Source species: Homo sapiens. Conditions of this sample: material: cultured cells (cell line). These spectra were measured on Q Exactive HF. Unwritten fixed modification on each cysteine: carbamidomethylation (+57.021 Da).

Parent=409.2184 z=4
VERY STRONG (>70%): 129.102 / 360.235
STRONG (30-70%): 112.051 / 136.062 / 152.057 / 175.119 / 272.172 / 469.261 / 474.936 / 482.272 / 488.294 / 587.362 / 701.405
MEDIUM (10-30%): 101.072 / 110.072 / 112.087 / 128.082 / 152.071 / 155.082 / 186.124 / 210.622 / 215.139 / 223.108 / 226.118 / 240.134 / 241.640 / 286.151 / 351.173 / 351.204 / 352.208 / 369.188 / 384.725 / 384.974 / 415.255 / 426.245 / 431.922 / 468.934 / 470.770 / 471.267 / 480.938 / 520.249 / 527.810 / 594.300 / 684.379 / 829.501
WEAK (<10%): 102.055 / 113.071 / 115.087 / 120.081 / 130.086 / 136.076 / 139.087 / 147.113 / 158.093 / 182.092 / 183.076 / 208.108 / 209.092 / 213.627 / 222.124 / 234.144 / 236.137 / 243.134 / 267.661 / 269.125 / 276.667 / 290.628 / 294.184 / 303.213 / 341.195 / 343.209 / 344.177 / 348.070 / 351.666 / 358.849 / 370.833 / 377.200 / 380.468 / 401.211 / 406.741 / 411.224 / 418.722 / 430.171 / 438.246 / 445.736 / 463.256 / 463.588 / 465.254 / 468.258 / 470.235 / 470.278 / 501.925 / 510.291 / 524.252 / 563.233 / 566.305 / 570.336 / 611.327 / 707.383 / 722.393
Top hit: LERT(+79.97)PQKNVQGKR (prob. 99%)
Matched intensity: 41%
Cleavages seen: 9 of 12
Organism: Homo sapiens
Precursor neutral mass: 1632.844 Da
Residues whose order the peaks leave open: L1-E2, R3-T4, P5-Q6
Fragment matches: 360.235 -> y(3), 175.119 -> y(1), 488.294 -> y(4), 701.405 -> y(6), 587.362 -> y(5), 482.272 -> b(4)-H3PO4, 471.267 -> y(4)-NH3, 215.139 -> a(2), 384.725 -> precursor-H3PO4^4, 112.087 -> imm R-NH3, 415.255 -> y(7)^2, 241.640 -> b(4)-H3PO4^2, 684.379 -> y(6)-NH3, 527.810 -> y(9)^2, 384.974 -> precursor-H3PO4^4 M+1, 101.072 -> imm Q, 470.770 -> y(8)-NH3^2, 352.208 -> y(9)^3, 829.501 -> y(7), 351.204 -> y(6)^2, 470.278 -> y(4)-H2O, 102.055 -> imm E, 243.134 -> b(2), 294.184 -> y(5)^2, 570.336 -> y(5)-NH3, 524.252 -> b(8)^2, 468.258 -> int. PQKN, 563.233 -> int. RT(+79.97)PQ, 303.213 -> y(2), 236.137 -> y(4)-NH3^2, 406.741 -> y(7)-NH3^2, 158.093 -> y(1)-NH3, 290.628 -> b(4)^2, 707.383 -> b(6)-H3PO4, 343.209 -> y(3)-NH3